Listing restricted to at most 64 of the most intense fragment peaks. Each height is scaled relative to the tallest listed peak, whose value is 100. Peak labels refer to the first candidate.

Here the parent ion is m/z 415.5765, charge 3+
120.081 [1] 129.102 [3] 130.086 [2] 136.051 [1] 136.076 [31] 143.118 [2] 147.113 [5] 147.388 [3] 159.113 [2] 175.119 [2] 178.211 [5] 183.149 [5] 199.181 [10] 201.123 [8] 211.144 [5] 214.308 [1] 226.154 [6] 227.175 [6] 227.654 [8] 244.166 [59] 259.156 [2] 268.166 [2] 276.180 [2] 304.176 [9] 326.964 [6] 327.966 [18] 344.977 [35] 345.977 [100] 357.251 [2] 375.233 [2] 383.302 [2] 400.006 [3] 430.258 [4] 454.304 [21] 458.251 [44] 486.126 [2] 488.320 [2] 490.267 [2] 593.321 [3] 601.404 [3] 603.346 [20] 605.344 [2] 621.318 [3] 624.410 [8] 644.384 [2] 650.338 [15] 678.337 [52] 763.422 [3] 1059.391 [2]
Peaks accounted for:
y1: 147.113
y2: 244.166
y3: 357.251
y4: 454.304
y4++: 227.654
y6: 624.410
b2: 304.176
b4: 458.251
b5: 621.318
b6: 678.337
y1-H2O: 129.102
y1-NH3: 130.086
y2-H2O: 226.154
a2: 276.180
a4: 430.258
a5: 593.321
a6: 650.338
int(LP-CO): 183.149
int(LP): 211.144
int(GLP): 268.166
immonium F: 120.081
immonium Y: 136.076
Likeliest peptide: RFPGYGLPLPK
Chance of being right: 0.99
Observed mass: 1243.708 Da | Residues whose order the peaks leave open: R1-F2, P3-G4

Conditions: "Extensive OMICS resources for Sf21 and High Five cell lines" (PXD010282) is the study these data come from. The study's record names Spodoptera frugiperda and Trichoplusia ni. Recorded for this sample: strain: High Five; material: cells; extract: tryptic peptides, high pH reversed-phase prefractionated; method: MaxQuant Andromeda peak list, HCD FTMS. Digestion protease: trypsin. Fragments with a clear isotope pattern were recalculated as singly charged ions.